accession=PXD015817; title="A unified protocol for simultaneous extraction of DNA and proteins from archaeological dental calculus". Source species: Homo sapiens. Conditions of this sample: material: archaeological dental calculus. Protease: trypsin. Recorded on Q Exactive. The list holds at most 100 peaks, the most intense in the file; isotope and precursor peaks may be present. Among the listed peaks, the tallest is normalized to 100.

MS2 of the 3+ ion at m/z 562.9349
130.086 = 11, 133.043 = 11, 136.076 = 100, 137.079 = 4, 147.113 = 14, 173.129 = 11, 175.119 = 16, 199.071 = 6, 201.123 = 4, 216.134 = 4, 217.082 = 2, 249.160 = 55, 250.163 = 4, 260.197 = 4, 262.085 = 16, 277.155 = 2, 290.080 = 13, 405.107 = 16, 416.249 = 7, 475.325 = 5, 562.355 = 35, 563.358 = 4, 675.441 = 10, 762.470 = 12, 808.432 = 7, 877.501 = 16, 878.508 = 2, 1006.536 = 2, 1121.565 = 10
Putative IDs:
1. YIC[Carbamidomethyl]EN[Deamidated]Q[Deamidated]DSISSKLK | very high, 98%
Elemental formula: C71H115N17O28S; Calculated mass: 1685.7818 Da; Precursor error: +0.6 ppm; Intensity explained: 83%; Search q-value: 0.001; Source protein: Albumin (ALB, P02768); Position in protein: 287-300; Order not fixed by the main ion series: Y1-I2, C3-E4, I9-S10, S11-K12
Peak labels: 136.076 -> immonium Y, 249.160 -> a2, 877.501 -> y8, 405.107 -> internal-C[Carbamidomethyl]EN[Deamidated], 262.085 -> internal-C[Carbamidomethyl]E-CO, 147.113 -> y1, 290.080 -> internal-C[Carbamidomethyl]E, 762.470 -> y7, 130.086 -> y1-NH3, 133.043 -> immonium C(cam), 173.129 -> internal-SI-CO, 675.441 -> y6, 1121.565 -> y10, 416.249 -> internal-ISSK, 475.325 -> y4, 260.197 -> y2, 201.123 -> internal-SI, 216.134 -> internal-SK, 137.079 -> immonium Y 13C, 250.163 -> a2 13C, 277.155 -> b2, 878.508 -> y8 13C, 1006.536 -> y9